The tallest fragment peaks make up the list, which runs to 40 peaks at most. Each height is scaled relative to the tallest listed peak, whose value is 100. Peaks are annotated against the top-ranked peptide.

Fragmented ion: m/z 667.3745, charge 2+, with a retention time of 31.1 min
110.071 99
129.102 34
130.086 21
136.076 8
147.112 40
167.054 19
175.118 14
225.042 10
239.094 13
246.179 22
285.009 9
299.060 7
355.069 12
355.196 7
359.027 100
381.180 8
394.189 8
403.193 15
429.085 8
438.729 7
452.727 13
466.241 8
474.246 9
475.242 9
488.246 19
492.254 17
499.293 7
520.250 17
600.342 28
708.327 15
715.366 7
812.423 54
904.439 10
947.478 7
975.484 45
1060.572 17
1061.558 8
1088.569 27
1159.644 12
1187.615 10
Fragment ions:
ion	m/z
y(1) +K	147.112
y(2) +V	246.179
b(4)	520.250
b(6) +ST	708.327
b(7)++ +P	403.193
b(8) +V	904.439
b(8)++	452.727
b(9) +A	975.484
b(9)++	488.246
b(10) +L	1088.569
y(1)-H2O	129.102
y(1)-NH3	130.086
b(7)-H2O++	394.189
a(4)	492.254
a(10)	1060.572
imm. Y	136.076
Peptide call: YREASTPVALVK
Assignment confidence: 0.99
Alternatives: none in contention
Elemental formula: C60H100N16O18
Monoisotopic mass: 1332.7402 Da
Precursor mass error: -4.3 ppm
Matched intensity: 41%
Bond coverage: 7 of 11
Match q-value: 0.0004
Observed mass: 1332.734 Da
Order not shown by the fragments: Y1-A4, S5-T6

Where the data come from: Sample organism: Nitrospira moscoviensis. Recorded for this sample: run type: fraction series; strain: M-1; genome: NZ_CP011801.1; material: cells; medium: NOB mineral salts medium with nitrite; setting: membrane bioreactor, steady state; extract: soluble protein fraction, high pH reversed-phase fractionated; fraction: high pH fraction 3. The sample was digested using trypsin. The measurements were made on Q Exactive.